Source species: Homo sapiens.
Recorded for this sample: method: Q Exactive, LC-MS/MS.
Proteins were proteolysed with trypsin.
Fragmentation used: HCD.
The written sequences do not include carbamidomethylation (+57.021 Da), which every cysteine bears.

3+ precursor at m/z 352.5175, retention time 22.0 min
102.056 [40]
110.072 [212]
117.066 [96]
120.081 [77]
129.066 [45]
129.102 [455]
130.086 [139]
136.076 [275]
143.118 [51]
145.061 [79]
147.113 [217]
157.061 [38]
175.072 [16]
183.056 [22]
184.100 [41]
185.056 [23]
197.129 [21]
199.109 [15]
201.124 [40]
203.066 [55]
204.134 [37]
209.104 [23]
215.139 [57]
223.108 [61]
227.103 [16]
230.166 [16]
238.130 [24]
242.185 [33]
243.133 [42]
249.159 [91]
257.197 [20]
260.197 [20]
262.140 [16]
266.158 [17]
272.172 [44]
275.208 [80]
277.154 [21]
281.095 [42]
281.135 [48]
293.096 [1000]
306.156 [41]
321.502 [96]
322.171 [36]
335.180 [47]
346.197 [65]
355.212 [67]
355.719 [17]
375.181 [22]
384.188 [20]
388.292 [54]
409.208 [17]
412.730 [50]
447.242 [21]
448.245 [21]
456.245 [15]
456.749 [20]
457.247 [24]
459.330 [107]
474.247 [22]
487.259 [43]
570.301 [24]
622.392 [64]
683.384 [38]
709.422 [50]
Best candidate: GSSN[Deamidated]SYAIKK
How sure: 99%
Other possibilities: none found
Modified residues: deamidation on N4; Formula: C45H74N12O17; Mass error: +1.1 ppm; Matched intensity: 39%; Source protein: Small ribosomal subunit protein uS7 (RPS5, P46782); Location: 183-192; Taxon: Homo sapiens; Stretches of unproven order: G1-S2
Assigned peaks: a2 = 117.066, y1-H2O = 129.102, y1-NH3 = 130.086, Imm-Y = 136.076, b2 = 145.061, y1 = 147.113, y4 2+ = 230.166, y2-H2O = 257.197, y2 = 275.208, y6 2+ = 355.212, y3 = 388.292, y7 2+ = 412.730, y8-H2O 2+ = 447.242, y8 2+ = 456.245, y4 = 459.330, y5 = 622.392, y6 = 709.422